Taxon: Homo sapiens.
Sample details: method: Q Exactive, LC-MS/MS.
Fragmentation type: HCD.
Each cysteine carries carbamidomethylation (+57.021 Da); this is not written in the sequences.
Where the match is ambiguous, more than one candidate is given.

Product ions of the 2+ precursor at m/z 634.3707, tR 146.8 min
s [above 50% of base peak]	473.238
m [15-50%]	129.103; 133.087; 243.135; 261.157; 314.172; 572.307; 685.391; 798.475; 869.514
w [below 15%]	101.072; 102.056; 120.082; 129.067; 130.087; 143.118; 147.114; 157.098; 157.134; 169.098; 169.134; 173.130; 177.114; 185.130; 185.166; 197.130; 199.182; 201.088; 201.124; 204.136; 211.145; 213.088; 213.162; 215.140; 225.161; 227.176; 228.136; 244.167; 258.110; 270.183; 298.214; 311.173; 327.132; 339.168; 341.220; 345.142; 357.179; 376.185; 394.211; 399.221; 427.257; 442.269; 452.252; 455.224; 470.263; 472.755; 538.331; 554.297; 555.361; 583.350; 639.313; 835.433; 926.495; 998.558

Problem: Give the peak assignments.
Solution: 147.114 = y1 +K, 204.136 = y2 +G, 261.157 = y3 +G, 376.185 = y4 +D, 473.238 = y5 +P, 572.307 = y6 +V, 685.391 = y7 +L, 798.475 = y8 +L, 869.514 = y9 +A, 998.558 = y10 +E, 157.098 = b2 +GV, 270.183 = b3 +I, 470.263 = b5 +EA, 583.350 = b6 +L, 130.087 = y1-NH3, 455.224 = y5-H2O, 554.297 = y6-H2O, 452.252 = b5-H2O, 129.103 = a2, 442.269 = a5, 157.134 = int(AL-CO), 169.134 = int(VP-CO), 185.130 = int(AL), 185.166 = int(VI-CO), 197.130 = int(VP), 199.182 = int(LL-CO), 201.088 = int(EA), 213.088 = int(PD), 213.162 = int(VI), 215.140 = int(IE-CO), 227.176 = int(LL), 243.135 = int(IE), 298.214 = int(ALL), 314.172 = int(IEA), 327.132 = int(PDGG), 427.257 = int(IEAL), 102.056 = imm E

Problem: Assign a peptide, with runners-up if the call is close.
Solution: GVIEALLVPDGGK
Confidence: firm, 99%

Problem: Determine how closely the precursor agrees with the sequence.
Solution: Theoretical m/z = 634.3665, thus error = +6.7 ppm.

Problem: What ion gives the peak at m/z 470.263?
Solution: The ion at m/z 470.263 is b5, corresponding to the first 5 residues (GVIEA), charge 1+.